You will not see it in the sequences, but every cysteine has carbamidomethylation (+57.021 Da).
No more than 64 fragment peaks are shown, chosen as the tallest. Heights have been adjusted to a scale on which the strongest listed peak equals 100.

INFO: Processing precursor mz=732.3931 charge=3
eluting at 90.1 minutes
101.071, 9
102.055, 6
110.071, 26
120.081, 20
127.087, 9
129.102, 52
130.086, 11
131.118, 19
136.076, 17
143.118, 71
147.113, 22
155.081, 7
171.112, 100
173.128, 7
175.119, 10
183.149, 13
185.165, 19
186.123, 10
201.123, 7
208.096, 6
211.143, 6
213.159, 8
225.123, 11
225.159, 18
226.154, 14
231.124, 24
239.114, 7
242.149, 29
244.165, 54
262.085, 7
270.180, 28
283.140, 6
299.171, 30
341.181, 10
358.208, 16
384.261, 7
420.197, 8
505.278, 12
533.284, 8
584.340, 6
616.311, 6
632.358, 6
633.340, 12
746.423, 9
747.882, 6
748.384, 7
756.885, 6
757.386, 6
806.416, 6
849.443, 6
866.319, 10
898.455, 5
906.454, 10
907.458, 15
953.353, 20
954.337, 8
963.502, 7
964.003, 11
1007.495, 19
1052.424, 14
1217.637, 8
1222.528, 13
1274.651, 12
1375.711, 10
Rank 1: VAVLDGKHTGPITCLQFNPK
Confidence in the match: very strong
Competing matches: none in contention
Formula: C98H159N27O28S | Error: +0.3 ppm | Matched intensity: 71% | Cleavages seen: 15 of 19 | From protein: WD repeat-containing protein 82 (WDR82, Q6UXN9) | Location: 274-293
Fragment annotation:
- imm(Q), 101.07
- imm(H), 110.07
- imm(F), 120.08
- internal GP-CO, 127.09
- y1-H2O, 129.10
- y1-NH3, 130.09
- a2, 143.12
- y1, 147.11
- internal GP, 155.08
- b2, 171.11
- internal PI-CO, 183.15
- internal VL-CO, 185.17
- internal GK, 186.12
- internal PI, 211.14
- internal VL, 213.16
- y2-H2O, 226.15
- internal HT, 239.11
- internal LQ, 242.15
- y2, 244.17
- internal TC, 262.09
- b3, 270.18
- y3-NH3, 341.18
- y3, 358.21
- y4, 505.28
- y5-NH3, 616.31
- y5, 633.34
- y6, 746.42
- y13-H2O++, 747.88
- y13-NH3++, 748.38
- y13++, 756.89
- y13++ isotope, 757.39
- y15++, 849.44
- y16-NH3++, 898.46
- y7, 906.45
- y17++, 963.50
- y17++ isotope, 964.00
- y8, 1007.50
- y10, 1217.64
- y11, 1274.65
- y12, 1375.71

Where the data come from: This sample is of Homo sapiens origin. Sample conditions: material: peripheral blood mononuclear cells; treatment: untreated control; extract: nuclear proteins; method: Q Exactive LC-MS/MS. Proteolysis was carried out with trypsin. MS2 fragmentation method: HCD.